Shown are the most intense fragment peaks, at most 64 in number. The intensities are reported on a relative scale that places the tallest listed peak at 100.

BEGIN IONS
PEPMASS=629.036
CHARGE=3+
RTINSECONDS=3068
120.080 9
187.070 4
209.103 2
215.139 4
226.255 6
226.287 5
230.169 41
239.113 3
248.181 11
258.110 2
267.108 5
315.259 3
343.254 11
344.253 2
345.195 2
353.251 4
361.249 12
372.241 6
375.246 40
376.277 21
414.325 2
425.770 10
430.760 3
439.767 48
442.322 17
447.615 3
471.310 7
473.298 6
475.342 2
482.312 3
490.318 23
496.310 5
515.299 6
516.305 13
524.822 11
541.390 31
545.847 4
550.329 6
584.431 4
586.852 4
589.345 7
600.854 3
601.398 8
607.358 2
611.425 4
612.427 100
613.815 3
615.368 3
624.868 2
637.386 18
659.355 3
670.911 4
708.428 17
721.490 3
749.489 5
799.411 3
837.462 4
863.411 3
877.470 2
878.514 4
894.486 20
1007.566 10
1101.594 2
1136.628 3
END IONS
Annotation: 376.277 y_1 +K[TMT6plex] | 490.318 y_2 +N | 637.386 y_3 +F | 708.428 y_4 +A | 837.462 y_5 +E | 894.486 y_6 +G | 1007.566 y_7 +L | 1136.628 y_8 +E | 343.254 b_1 +[TMT6plex]-L | 442.322 b_2 +V | 541.390 b_3 +V | 612.427 b_4 +A | 749.489 b_5 +H | 375.246 b_5²⁺ | 878.514 b_6 +E | 439.767 b_6²⁺ | 496.310 b_7²⁺ +L | 524.822 b_8²⁺ +G | 589.345 b_9²⁺ +E | 624.868 b_10²⁺ +A | 473.298 y_2-NH3 | 877.470 y_6-NH3 | 430.760 b_6-H2O²⁺ | 315.259 a_1 | 414.325 a_2 | 584.431 a_4 | 721.490 a_5 | 187.070 internal-GE | 209.103 internal-AH | 239.113 internal-HE-CO | 258.110 internal-GEA | 267.108 internal-HE | 120.080 immonium F | 230.169 tag ion
Leading candidate: [TMT6plex]-LVVAHELGEAFNK[TMT6plex]
P(correct): 99%
Mods: a TMT 6/10/11-plex tag on the N-terminus and a TMT 6/10/11-plex tag on K13
Molecular formula: C81[13C]8H143N19[15N]2O23
Bond coverage: 12 of 12
Source protein: Tetratricopeptide repeat protein 28 (TTC28, Q96AY4)
Taxon: Homo sapiens
Precursor neutral mass: 1884.086 Da

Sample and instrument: This one is from Homo sapiens. Sample conditions: strain: SaOS-2; material: osteosarcoma cells; tmt mix: MST4 overexpression and empty vector control, three replicates each. Proteins were cut into peptides with trypsin. Acquired on Orbitrap Fusion with HCD.